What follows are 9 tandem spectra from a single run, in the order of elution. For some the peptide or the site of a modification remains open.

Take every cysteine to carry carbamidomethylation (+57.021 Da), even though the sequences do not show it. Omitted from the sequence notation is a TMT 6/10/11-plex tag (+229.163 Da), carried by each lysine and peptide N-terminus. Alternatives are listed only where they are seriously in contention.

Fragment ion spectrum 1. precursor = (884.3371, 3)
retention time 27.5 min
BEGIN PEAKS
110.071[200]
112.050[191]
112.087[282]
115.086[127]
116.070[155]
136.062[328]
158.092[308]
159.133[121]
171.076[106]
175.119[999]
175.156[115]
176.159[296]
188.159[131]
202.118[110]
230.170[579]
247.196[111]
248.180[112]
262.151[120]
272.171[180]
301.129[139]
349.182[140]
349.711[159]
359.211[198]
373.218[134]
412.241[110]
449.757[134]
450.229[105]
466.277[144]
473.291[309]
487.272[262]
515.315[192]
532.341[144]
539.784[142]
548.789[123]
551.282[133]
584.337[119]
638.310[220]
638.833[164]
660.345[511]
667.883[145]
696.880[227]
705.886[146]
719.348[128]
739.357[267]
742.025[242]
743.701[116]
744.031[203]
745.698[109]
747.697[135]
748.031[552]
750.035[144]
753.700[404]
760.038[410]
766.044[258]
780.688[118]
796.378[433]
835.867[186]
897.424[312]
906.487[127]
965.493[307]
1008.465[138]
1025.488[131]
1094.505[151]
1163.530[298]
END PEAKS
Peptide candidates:
1. ERS[Phospho]RTGS[Phospho]ES[Phospho]S[Phospho]QTGTSTTSSR (confidence 0.55)
2. ERSRT[Phospho]GS[Phospho]ES[Phospho]S[Phospho]QTGTSTTSSR (confidence 0.15)
3. ERS[Phospho]RT[Phospho]GSES[Phospho]S[Phospho]QTGTSTTSSR (confidence 0.10)
4. ERS[Phospho]RT[Phospho]GS[Phospho]ESS[Phospho]QTGTSTTSSR (confidence 0.05)
Matched peaks (first sequence): immonium R-NH3 = 112.09 | y1-NH3 = 158.09 | y1 = 175.12 | intact tag = 230.17 | y2 = 262.15 | y3 = 349.18 | b1 = 359.21 | b6-H3PO4++ = 449.76 | y4 = 450.23 | b2 = 515.32 | y5 = 551.28 | b3-H3PO4 = 584.34 | y6 = 638.31 | y7 = 739.36 | y8 = 796.38 | y9 = 897.42 | y10-NH3 = 1008.47 | y10 = 1025.49 | y11-H3PO4 = 1094.51

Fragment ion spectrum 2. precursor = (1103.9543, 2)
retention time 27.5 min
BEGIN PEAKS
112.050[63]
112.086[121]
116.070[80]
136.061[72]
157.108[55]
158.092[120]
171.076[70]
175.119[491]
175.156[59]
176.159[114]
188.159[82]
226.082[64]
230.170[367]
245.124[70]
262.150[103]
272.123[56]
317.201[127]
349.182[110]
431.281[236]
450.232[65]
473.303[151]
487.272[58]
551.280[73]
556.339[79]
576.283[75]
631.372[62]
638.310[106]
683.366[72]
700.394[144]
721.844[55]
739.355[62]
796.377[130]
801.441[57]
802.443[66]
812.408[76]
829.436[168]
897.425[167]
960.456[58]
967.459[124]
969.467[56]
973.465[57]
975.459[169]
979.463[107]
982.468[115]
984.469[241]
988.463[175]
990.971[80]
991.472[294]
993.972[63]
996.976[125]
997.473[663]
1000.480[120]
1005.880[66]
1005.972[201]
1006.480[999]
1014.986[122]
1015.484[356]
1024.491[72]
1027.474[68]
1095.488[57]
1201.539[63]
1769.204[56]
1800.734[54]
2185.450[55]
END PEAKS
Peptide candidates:
1. SRTGS[Phospho]ES[Phospho]SQTGTSTTSSR at M+1 (confidence 0.35)
2. SRTGS[Phospho]ES[Phospho]SQ[Deamidated]TGTSTTSSR (confidence 0.30)
3. SRTGS[Phospho]ESS[Phospho]QTGTSTTSSR at M+1 (confidence 0.10)
4. SRT[Phospho]GSES[Phospho]SQTGTSTTSSR at M+1 (confidence 0.05)
Matched peaks (first sequence): immonium R-NH3 = 112.09 | y1-H2O = 157.11 | y1-NH3 = 158.09 | y1 = 175.12 | intact tag = 230.17 | y2-NH3 = 245.12 | y2 = 262.15 | b1 = 317.20 | y3 = 349.18 | y4 = 450.23 | b2 = 473.30 | y5 = 551.28 | b3-H2O = 556.34 | b4 = 631.37 | y6 = 638.31 | b5-H3PO4 = 700.39 | y7 = 739.36 | y8 = 796.38 | b6-H3PO4 = 829.44 | y9 = 897.43 | y11-NH3 = 1095.49

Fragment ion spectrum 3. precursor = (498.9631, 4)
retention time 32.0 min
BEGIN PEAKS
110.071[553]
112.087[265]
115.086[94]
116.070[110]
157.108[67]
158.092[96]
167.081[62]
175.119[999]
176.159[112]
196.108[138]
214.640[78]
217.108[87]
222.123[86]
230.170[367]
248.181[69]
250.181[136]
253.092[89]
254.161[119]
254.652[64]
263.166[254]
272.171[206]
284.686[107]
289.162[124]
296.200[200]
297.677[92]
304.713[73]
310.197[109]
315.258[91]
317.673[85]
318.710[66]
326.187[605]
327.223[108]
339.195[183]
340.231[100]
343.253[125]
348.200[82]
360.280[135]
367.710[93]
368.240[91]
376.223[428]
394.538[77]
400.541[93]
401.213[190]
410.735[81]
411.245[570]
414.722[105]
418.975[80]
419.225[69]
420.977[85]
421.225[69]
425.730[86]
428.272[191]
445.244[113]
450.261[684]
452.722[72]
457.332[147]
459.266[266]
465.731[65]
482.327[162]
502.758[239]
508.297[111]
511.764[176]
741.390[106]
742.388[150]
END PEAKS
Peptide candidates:
1. IRHDS[Phospho]SDT[Phospho]S[Phospho]PPRR (confidence 0.55)
2. IRHDS[Phospho]S[Phospho]DTS[Phospho]PPRR (confidence 0.25)
3. IRHDSS[Phospho]DT[Phospho]S[Phospho]PPRR (confidence 0.15)
Matched peaks (first sequence): immonium H = 110.07 | immonium R-NH3 = 112.09 | y1-H2O = 157.11 | y1-NH3 = 158.09 | y1 = 175.12 | y3++ = 214.64 | intact tag = 230.17 | b2++ = 250.18 | internal HD = 253.09 | internal PR = 254.16 | y4-NH3++ = 254.65 | y4++ = 263.17 | y5-H3PO4++ = 297.68 | b3-NH3++ = 310.20 | a1 = 315.26 | b3++ = 318.71 | b1 = 343.25 | b4-NH3++ = 367.71 | b4++ = 376.22 | b5-H3PO4++ = 410.74 | y3-NH3 = 411.25 | y3 = 428.27 | b2-NH3 = 482.33 | y4-NH3 = 508.30 | b7-H3PO4++ = 511.76

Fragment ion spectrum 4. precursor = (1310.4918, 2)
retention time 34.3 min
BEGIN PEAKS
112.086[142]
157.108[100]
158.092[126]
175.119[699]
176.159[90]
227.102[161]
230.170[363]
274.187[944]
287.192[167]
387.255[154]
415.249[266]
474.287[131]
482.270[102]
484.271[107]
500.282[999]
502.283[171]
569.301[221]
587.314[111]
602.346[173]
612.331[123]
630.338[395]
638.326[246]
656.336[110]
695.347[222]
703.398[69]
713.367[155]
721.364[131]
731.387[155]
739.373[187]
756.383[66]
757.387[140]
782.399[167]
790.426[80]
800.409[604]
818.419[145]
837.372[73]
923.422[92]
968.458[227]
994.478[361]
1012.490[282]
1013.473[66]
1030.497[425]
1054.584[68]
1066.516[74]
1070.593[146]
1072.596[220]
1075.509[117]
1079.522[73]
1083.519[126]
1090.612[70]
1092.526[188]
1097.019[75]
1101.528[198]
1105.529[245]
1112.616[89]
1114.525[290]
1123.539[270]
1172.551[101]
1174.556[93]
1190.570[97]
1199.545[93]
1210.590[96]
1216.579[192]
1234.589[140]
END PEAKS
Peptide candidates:
1. GQSQTSPDHRS[Phospho]DT[Phospho]S[Phospho]S[Phospho]PEVR (confidence 0.75)
Matched peaks: immonium R-NH3 = 112.09 | y1-H2O = 157.11 | y1-NH3 = 158.09 | y1 = 175.12 | internal PE = 227.10 | intact tag = 230.17 | y2 = 274.19 | b1 = 287.19 | a2 = 387.26 | b2 = 415.25 | a3 = 474.29 | y4-H2O = 482.27 | b3-H2O = 484.27 | y4 = 500.28 | b3 = 502.28 | y5-H3PO4 = 569.30 | a4 = 602.35 | b4-H2O = 612.33 | b4 = 630.34 | b5 = 731.39 | a6 = 790.43 | b6-H2O = 800.41 | b6 = 818.42 | b8-H2O = 1012.49 | b8-NH3 = 1013.47 | b8 = 1030.50

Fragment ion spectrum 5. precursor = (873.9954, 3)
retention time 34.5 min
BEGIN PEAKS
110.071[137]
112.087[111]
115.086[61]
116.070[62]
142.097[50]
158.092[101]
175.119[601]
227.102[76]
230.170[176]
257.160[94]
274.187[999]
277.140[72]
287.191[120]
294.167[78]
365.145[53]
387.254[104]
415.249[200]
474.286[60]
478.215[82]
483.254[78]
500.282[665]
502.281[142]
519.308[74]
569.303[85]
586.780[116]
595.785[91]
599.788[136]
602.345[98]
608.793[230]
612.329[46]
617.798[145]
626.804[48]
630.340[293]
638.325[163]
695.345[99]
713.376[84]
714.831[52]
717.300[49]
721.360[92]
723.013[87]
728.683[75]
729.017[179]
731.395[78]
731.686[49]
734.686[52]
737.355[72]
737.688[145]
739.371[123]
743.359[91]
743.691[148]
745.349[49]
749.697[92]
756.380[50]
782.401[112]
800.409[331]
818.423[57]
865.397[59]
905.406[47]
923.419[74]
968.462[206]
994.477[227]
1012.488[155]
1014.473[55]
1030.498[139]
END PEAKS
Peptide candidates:
1. GQSQTSPDHRS[Phospho]DT[Phospho]S[Phospho]S[Phospho]PEVR (confidence 0.80)
Matched peaks: immonium H = 110.07 | immonium R-NH3 = 112.09 | y1-NH3 = 158.09 | y1 = 175.12 | internal PE = 227.10 | intact tag = 230.17 | y2-NH3 = 257.16 | y2 = 274.19 | b1 = 287.19 | internal HR = 294.17 | a2 = 387.25 | b2 = 415.25 | a3 = 474.29 | y4-NH3 = 483.25 | y4 = 500.28 | b3 = 502.28 | y5-H3PO4 = 569.30 | a4 = 602.35 | b4-H2O = 612.33 | b4 = 630.34 | b5-H2O = 713.38 | b6-H2O = 800.41 | b6 = 818.42 | b8-H2O = 1012.49 | b8 = 1030.50

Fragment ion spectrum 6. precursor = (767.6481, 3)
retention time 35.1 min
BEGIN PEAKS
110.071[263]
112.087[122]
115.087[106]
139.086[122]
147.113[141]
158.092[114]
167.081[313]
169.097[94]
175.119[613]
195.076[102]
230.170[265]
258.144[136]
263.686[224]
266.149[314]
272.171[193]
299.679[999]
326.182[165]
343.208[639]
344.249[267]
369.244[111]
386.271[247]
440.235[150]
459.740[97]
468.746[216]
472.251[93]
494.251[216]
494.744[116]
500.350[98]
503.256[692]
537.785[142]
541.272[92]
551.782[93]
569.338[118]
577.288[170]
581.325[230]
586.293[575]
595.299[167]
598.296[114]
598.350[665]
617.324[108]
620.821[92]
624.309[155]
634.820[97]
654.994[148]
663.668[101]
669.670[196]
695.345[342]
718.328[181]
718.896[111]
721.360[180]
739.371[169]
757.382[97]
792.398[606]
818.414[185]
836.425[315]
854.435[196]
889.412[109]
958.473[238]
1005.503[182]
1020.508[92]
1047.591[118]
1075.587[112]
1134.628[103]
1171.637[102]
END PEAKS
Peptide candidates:
1. RPDHSGGS[Phospho]PS[Phospho]PPTS[Phospho]EPAR (confidence 0.90)
2. RPDHSGGS[Phospho]PS[Phospho]PPT[Phospho]SEPAR (confidence 0.10)
Matched peaks (first sequence): immonium H = 110.07 | immonium R-NH3 = 112.09 | y1-NH3 = 158.09 | internal PA = 169.10 | y1 = 175.12 | intact tag = 230.17 | b3++ = 299.68 | y3-NH3 = 326.18 | y3 = 343.21 | b1 = 386.27 | b6++ = 440.24 | b7-H2O++ = 459.74 | b7++ = 468.75 | y4 = 472.25 | b8-H3PO4++ = 503.26 | y5-H3PO4 = 541.27 | b9-H3PO4++ = 551.78 | b3-NH3 = 581.33 | b3 = 598.35 | y7-H3PO4 = 739.37 | y8-H3PO4 = 836.43 | b8-H3PO4 = 1005.50

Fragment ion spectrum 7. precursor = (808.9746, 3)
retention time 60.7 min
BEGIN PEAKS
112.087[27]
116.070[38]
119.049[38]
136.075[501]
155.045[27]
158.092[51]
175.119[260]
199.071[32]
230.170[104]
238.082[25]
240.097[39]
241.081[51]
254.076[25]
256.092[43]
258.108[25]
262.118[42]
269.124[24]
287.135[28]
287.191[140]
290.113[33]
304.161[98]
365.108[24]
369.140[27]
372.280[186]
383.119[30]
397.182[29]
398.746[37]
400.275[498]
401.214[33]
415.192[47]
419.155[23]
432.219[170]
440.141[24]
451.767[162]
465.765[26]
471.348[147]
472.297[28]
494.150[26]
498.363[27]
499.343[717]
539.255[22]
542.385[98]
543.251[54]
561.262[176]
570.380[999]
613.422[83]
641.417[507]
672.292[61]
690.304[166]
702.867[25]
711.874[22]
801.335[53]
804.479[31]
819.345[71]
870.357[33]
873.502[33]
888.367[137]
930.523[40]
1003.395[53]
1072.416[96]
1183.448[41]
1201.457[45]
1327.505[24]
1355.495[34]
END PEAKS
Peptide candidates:
1. GLVAAYS[Phospho]GES[Phospho]DS[Phospho]EEEQER (confidence 0.98)
Matched peaks: immonium R-NH3 = 112.09 | immonium Y = 136.08 | y1-NH3 = 158.09 | y1 = 175.12 | intact tag = 230.17 | internal EQ-H2O = 240.10 | internal EQ = 258.11 | y2-NH3 = 287.14 | b1 = 287.19 | y2 = 304.16 | a2 = 372.28 | b2 = 400.28 | y3-NH3 = 415.19 | y3 = 432.22 | a3 = 471.35 | b3 = 499.34 | a4 = 542.39 | y4-H2O = 543.25 | y4 = 561.26 | b4 = 570.38 | a5 = 613.42 | b5 = 641.42 | y5-H2O = 672.29 | y5 = 690.30 | y6-H2O = 801.34 | b6 = 804.48 | y6 = 819.35 | b7-H3PO4 = 873.50 | y7-H3PO4 = 888.37 | b8-H3PO4 = 930.52 | y8-H3PO4 = 1003.40

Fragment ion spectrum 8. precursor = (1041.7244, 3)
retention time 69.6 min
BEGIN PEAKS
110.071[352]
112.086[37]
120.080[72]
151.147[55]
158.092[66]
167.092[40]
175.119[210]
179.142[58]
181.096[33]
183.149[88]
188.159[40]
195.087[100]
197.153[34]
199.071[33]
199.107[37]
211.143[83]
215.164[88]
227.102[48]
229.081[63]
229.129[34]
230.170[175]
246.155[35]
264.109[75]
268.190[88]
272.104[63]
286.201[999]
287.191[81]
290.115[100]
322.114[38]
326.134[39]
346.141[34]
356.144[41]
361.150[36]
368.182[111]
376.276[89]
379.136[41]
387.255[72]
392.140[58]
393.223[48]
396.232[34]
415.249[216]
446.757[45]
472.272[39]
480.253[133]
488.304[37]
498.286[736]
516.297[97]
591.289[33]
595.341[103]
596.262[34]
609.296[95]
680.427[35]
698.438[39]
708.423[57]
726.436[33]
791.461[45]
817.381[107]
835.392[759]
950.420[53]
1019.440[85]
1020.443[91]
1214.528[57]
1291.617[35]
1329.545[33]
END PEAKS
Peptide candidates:
1. GQT[Phospho]PLT[Phospho]EGS[Phospho]EDLDGHS[Phospho]DPEESFAR (confidence 0.95)
Matched peaks: immonium H = 110.07 | immonium R-NH3 = 112.09 | immonium F = 120.08 | y1-NH3 = 158.09 | internal GH-CO = 167.09 | y1 = 175.12 | internal PL-CO = 183.15 | internal GH = 195.09 | internal PE-CO = 199.11 | internal PL = 211.14 | internal PE = 227.10 | y2-NH3 = 229.13 | intact tag = 230.17 | y2 = 246.16 | b1 = 287.19 | internal PEE = 356.14 | a2 = 387.26 | y3 = 393.22 | b2 = 415.25 | y4 = 480.25 | b3-H3PO4 = 498.29 | y5-H2O = 591.29 | b4-H3PO4 = 595.34 | b3 = 596.26 | y5 = 609.30 | b5-H3PO4 = 708.42 | y7-H2O = 817.38 | y7 = 835.39 | y8 = 950.42 | y9-H3PO4 = 1019.44 | y9-H3PO4 isotope = 1020.44

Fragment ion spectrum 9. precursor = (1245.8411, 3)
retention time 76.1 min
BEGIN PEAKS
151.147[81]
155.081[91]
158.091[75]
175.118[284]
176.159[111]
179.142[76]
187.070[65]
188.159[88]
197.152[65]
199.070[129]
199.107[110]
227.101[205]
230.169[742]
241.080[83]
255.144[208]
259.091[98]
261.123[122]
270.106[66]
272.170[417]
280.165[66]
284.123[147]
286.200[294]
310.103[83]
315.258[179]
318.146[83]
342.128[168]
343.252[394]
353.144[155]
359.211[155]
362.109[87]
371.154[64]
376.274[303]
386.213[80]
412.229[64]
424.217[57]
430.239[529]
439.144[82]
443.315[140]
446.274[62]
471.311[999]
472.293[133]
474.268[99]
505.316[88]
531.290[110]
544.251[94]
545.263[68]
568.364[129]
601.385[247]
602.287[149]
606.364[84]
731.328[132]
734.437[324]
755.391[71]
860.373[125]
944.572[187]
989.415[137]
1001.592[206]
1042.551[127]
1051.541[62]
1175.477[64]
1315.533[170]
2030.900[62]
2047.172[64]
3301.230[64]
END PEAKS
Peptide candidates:
1. LQPPS[Phospho]PLGPEGSVEES[Phospho]EAEAS[Phospho]GEEEEGDGTPR (confidence 0.50)
2. LQPPS[Phospho]PLGPEGS[Phospho]VEESEAEAS[Phospho]GEEEEGDGTPR (confidence 0.45)
Matched peaks (first sequence): internal GP = 155.08 | y1-NH3 = 158.09 | y1 = 175.12 | internal EG = 187.07 | internal TP = 199.11 | internal PE = 227.10 | intact tag = 230.17 | internal EE-H2O = 241.08 | y2-NH3 = 255.14 | internal EE = 259.09 | y2 = 272.17 | internal GPE = 284.12 | a1 = 315.26 | b1 = 343.25 | internal PPS[Phospho] = 362.11 | internal PEGS = 371.15 | y4-H2O = 412.23 | y4 = 430.24 | a2 = 443.32 | b2 = 471.31 | y5 = 545.26 | b3 = 568.36 | y6 = 602.29 | y7 = 731.33 | b5-H3PO4 = 734.44 | y8 = 860.37 | b7-H3PO4 = 944.57 | y9 = 989.42 | b8-H3PO4 = 1001.59 | b7 = 1042.55 | y11 = 1175.48 | y13-H3PO4 = 1315.53

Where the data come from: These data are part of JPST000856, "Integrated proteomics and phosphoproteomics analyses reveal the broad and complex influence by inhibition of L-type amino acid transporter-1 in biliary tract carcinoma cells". Material from Homo sapiens was analysed. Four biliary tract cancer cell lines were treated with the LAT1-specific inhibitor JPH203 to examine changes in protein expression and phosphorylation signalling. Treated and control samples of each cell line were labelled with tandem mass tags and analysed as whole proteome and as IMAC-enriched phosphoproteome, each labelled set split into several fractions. Experimental condition: strain: KKU-100; material: biliary tract cancer cells; extract: IMAC phosphopeptide enrichment. Protein cleavage by trypsin. Mass spectrometer used: Q Exactive.